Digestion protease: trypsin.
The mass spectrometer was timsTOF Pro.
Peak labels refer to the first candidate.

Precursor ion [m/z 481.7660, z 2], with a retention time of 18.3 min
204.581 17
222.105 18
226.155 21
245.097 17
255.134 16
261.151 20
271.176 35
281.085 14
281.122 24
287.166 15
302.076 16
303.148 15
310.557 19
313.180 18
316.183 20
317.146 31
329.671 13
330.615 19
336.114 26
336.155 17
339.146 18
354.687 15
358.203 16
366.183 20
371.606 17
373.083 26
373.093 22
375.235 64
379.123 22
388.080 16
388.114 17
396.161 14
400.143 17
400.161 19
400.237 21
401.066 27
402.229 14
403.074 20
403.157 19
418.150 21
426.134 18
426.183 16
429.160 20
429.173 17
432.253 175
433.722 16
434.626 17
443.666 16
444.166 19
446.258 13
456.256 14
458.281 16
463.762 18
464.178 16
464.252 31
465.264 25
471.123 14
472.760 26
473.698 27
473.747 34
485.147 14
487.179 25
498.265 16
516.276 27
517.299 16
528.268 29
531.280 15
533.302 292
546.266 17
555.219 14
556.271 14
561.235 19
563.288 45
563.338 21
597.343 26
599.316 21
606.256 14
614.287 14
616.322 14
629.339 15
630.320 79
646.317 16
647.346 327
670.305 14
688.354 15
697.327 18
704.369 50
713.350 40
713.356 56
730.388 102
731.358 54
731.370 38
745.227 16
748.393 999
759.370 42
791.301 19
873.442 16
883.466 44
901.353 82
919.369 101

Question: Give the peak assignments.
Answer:
375.235	y3
432.253	y4
533.302	y5
647.346	y6
748.393	y7
316.183	b3
531.280	b5
271.176	y2-17
358.203	y3-17
516.276	y5-17
629.339	y6-18
630.320	y6-17
730.388	y7-18
731.370	y7-17
366.183	y7-17^2
472.760	parent-18^2
317.146	int TNT

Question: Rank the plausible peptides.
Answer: TITNTGSIR - 0.99